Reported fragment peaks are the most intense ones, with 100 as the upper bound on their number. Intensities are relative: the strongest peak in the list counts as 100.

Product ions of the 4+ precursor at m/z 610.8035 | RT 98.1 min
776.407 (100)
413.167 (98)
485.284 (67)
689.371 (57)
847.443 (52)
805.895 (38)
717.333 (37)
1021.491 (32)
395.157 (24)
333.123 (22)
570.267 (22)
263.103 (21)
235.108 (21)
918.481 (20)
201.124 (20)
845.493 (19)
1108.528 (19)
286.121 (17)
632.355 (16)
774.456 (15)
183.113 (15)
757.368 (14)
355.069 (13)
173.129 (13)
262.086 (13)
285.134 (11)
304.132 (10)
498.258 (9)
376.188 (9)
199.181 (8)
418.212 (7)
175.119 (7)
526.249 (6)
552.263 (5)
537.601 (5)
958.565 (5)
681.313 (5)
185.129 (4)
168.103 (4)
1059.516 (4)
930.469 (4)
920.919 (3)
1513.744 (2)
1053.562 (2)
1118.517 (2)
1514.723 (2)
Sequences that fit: {"HFIGDFLPPDELEKFMETFK": "90%"}
PTMs: none
Calculated mass: 2439.1821 Da
Precursor error: +1.2 ppm
Share of listed intensity explained: 16%
Backbone bonds with an ion: 7 of 19
Assigned peaks:
285.134: b2
537.601: y13^3+
552.263: b5-H2O
570.267: b5
717.333: b6
757.368: y12^2+
805.895: y13^2+
930.469: y7
1059.516: y8
1513.744: y12

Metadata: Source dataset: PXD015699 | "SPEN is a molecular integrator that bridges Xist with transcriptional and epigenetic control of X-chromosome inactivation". Organism of origin: Mus musculus. The sample: material: nuclear extract; extract: GFP-trap immunoprecipitate. Digestion of the proteins employed trypsin. How were the spectra acquired? On Q Exactive HF-X, using HCD.